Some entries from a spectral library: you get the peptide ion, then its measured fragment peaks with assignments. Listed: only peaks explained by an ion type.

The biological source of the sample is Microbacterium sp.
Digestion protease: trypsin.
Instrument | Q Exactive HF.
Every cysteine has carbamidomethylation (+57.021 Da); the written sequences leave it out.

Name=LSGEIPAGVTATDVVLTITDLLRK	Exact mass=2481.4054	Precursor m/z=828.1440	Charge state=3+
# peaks
> 173.13 = 68 a2
> 187.07 = 199 internal GE
> 201.12 = 228 b2
> 226.12 = 295 internal PAG
> 240.13 = 145 b3-H2O
> 243.13 = 167 internal EI
> 258.14 = 74 b3
> 274.10 = 554 internal SGE
> 300.15 = 178 internal GEI
> 325.19 = 285 internal PAGV
> 359.19 = 305 a4
> 369.17 = 199 b4-H2O
> 387.19 = 1000 b4
> 426.23 = 49 internal PAGVT
> 472.27 = 211 a5
> 482.26 = 44 b5-H2O
> 497.27 = 129 internal PAGVTA
> 500.27 = 149 b5
> 529.38 = 221 y4
> 644.41 = 51 y5
> 745.45 = 213 y6
> 858.54 = 123 y7
> 908.03 = 45 y17²⁺
> 943.56 = 44 y18²⁺
> 959.59 = 267 y8
> 983.56 = 44 y19-NH3²⁺
> 992.08 = 294 y19²⁺
> 1072.67 = 319 y9
> 1171.73 = 321 y10
> 1270.80 = 168 y11
> 1385.83 = 148 y12
> 1486.89 = 253 y13
> 1557.91 = 208 y14
> 1658.98 = 238 y15
$$$$
How sure: very strong